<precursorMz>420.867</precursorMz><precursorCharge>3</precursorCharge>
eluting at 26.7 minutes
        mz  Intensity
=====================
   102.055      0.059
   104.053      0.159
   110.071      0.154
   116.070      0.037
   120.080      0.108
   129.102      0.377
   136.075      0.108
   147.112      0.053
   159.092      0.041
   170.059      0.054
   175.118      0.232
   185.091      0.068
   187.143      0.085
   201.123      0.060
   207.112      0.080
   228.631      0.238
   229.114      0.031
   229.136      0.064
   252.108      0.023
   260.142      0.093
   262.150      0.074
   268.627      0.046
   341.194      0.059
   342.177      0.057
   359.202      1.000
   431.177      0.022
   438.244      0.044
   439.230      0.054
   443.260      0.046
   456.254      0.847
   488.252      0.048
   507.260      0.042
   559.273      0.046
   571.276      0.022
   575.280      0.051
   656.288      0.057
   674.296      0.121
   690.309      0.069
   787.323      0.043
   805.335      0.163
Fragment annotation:
175.12,y1+
262.15,y2+
359.20,y3+
456.25,y4+
228.63,y4++
571.28,y5+
260.14,b2+
488.25,b4+
575.28,b5+
690.31,b6+
805.34,b7+
341.19,y3-H2O+
342.18,y3-NH3+
438.24,y4-H2O+
439.23,y4-NH3+
787.32,b7-H2O+
185.09,int PS
431.18,int VESD
102.06,E immonium
104.05,M immonium
Best hit: MKVESDDPPSR
Confidence: 95%
Lower-ranked matches: none
Modifications: none; Molecular formula: C51H85N15O20S; Calculated mass: 1259.5816 Da; Bond coverage: 8 of 10; Protein match: Cell division protein ZipA (zipA, Q9KTD2); Species: Vibrio cholerae; Neutral mass: 1259.579 Da; Order not fixed by the main ion series: M1-K2, V3-E4

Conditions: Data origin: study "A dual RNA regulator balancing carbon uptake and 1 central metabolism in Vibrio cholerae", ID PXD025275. organism=Vibrio cholerae O1 biovar El Tor str. N16961. Sample conditions: material: cell lysate immunoprecipitate; genotype: wild type with SPA-tagged vcdP over-expression plasmid; treatment: anti-FLAG pull-down; medium: LB; time: mid-log phase. Digest: trypsin. Precursors were fragmented using HCD; instrument: Q Exactive Plus.